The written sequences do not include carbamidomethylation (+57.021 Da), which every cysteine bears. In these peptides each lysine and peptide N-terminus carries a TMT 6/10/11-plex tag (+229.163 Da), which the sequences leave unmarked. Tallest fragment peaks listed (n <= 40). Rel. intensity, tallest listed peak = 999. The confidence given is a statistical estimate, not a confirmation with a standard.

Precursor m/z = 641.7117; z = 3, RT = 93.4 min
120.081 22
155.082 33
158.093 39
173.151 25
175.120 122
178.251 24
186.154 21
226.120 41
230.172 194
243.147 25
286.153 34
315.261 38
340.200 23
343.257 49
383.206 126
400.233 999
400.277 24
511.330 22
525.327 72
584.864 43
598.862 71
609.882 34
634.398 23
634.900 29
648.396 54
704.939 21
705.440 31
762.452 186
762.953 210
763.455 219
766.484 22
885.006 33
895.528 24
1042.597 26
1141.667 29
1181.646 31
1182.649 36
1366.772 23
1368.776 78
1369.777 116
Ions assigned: y(1) +R 175.120, y(4) +PGA 400.233, b(1) +L 343.257, b(2) +G 400.277, b(5)++ +YKE 525.327, b(6)++ +F 598.862, b(7)++ +V 648.396, b(8)++ +L 704.939, b(9)++ +D 762.452, y(1)-NH3 158.093, y(3)-NH3 286.153, y(4)-NH3 383.206, a(1) 315.261, int(PG) 155.082, int(PGA) 226.120, imm F 120.081, intact tag 230.172, b(8)++ iso1 705.440, b(9)++ iso1 762.953, b(9)++ iso2 763.455
Proposed peptides:
  LGYKEFVLDPGAR [0.99]
Modifications: only the fixed ones | Elemental formula: C84[13C]8H145N19[15N]2O23 | Precursor error: +5.3 ppm | Cleavages seen: 8 of 12 | Protein match: CO dehydrogenase/acetyl-CoA synthase delta subunit, TIM barrel (Dhaf_2796, B8FXA1) | Protein positions: 221-233 | Species: Desulfitobacterium hafniense | Measured neutral mass: 1922.113 Da | Order not fixed by the main ion series: Y3-E5, P10-A12

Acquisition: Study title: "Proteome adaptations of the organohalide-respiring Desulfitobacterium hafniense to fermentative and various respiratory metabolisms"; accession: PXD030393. Species: Desulfitobacterium hafniense DCB-2. Experimental condition: strain: DCB-2; material: cells; extract: OFF-Gel peptide fraction; fraction: 07. Enzyme: trypsin. The mass spectrometer used was Orbitrap Fusion Lumos, with HCD as the fragmentation method.